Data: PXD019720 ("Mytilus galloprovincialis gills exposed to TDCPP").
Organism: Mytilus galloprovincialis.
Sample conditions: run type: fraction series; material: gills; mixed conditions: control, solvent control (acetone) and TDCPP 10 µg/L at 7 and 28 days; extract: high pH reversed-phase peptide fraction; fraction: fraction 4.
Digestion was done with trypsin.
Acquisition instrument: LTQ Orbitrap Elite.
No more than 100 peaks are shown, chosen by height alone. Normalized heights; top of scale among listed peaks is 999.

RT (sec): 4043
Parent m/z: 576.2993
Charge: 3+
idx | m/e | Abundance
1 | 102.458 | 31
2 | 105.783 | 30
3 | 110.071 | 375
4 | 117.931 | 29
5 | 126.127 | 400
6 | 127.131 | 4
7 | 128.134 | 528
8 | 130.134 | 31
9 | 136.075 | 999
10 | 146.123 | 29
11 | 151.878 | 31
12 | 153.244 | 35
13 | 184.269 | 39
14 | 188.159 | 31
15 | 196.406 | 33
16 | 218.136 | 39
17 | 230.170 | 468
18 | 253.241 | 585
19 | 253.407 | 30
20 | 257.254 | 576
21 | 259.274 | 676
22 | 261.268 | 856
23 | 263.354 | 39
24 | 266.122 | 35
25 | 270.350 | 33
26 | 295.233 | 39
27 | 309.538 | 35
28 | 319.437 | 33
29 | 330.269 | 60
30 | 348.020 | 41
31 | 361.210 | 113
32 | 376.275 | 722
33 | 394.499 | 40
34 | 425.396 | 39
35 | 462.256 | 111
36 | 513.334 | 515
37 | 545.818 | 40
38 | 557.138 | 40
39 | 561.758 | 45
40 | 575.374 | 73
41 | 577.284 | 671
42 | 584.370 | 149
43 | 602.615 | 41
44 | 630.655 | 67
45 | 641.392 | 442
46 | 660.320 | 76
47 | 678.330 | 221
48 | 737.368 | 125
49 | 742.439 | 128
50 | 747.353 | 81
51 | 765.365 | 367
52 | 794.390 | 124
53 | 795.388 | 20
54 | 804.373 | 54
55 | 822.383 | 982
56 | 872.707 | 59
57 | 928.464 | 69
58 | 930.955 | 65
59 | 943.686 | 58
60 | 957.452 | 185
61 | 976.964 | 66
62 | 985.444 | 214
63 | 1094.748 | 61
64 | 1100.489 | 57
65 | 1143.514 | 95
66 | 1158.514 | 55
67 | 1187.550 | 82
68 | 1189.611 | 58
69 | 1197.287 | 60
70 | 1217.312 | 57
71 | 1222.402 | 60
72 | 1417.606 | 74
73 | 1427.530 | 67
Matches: {"(+229.16)-MTDTSGYTGAHK(+229.16)": "99%"}
Mods: a TMT 6/10/11-plex tag on the N-terminus and a TMT 6/10/11-plex tag on K12
Monoisotopic mass: 1725.8762 Da
From protein: Tubulin polymerization-promoting protein family member 3 (MGAL_10B070910, A0A8B6EIH5)
Neutral mass: 1725.876 Da
Order not fixed by the main ion series: D3-T4
Fragment assignments: {"110.071": "immonium H", "126.127": "tag reporter", "127.131": "tag reporter", "128.134": "tag reporter", "130.134": "tag reporter", "136.075": "immonium Y", "230.170": "whole tag", "266.122": "internal-GAH", "361.210": "b1", "376.275": "y1", "462.256": "b2", "513.334": "y2", "584.370": "y3", "641.392": "y4", "660.320": "b4-H2O", "678.330": "b4", "737.368": "a5", "742.439": "y5", "747.353": "b5-H2O", "765.365": "b5", "794.390": "a6", "795.388": "a6 13C", "804.373": "b6-H2O", "822.383": "b6", "957.452": "a7", "985.444": "b7", "1143.514": "b9"}